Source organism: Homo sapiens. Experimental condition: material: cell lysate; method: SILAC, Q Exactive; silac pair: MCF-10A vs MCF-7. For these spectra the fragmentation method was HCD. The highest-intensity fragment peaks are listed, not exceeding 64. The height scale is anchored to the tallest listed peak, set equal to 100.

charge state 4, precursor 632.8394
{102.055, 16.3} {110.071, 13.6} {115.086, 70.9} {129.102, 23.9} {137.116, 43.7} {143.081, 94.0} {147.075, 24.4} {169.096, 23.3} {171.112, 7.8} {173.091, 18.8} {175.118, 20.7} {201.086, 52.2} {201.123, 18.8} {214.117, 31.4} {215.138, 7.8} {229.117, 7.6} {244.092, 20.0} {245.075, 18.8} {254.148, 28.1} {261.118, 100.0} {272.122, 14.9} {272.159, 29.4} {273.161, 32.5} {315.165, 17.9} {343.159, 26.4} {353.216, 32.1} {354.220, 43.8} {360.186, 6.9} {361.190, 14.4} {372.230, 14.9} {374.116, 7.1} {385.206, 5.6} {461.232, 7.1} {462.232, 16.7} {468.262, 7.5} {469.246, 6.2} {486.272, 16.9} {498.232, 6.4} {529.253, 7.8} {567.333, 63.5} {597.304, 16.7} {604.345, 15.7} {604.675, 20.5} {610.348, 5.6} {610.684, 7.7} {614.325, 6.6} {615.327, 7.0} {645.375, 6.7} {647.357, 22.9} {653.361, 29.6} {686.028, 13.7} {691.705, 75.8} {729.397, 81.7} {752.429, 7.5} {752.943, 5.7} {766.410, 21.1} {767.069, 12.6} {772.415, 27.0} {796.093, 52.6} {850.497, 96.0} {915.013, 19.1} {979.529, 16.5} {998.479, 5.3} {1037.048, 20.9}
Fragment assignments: 850.497 [y15(2+)] | 143.081 [b2] | 729.397 [y19(3+)] | 691.705 [y18(3+)] | 115.086 [a2] | 567.333 [y15(3+)] | 796.093 [y21(3+)] | 201.086 [AE internal] | 214.117 [b3] | 653.361 [y17(3+)] | 772.415 [y20(3+)] | 343.159 [b4] | 1037.048 [y18(2+)] | 175.118 [y1] | 915.013 [y16(2+)] | 245.075 [DE internal] | 201.123 [ID-CO internal] | 173.091 [AE-CO internal] | 315.165 [a4] | 979.529 [y17(2+)] | 102.055 [immonium E] | 272.122 [AAE internal] | 610.684 [y16(3+) 13C] | 229.117 [ID internal] | 752.429 [y13(2+)] | 374.116 [DEE internal] | 610.348 [y16(3+)] | 385.206 [AAEI internal]
Interpretation: AAAEIDEEPVSKAKQSRSEKKAR
Confidence in the match: 90%
PTMs: none | Elemental formula: C105H182N34O38 | Theoretical neutral mass: 2527.3354 Da | Explained intensity: 57% | Backbone bonds with an ion: 9 of 22 | Neutral mass: 2527.328 Da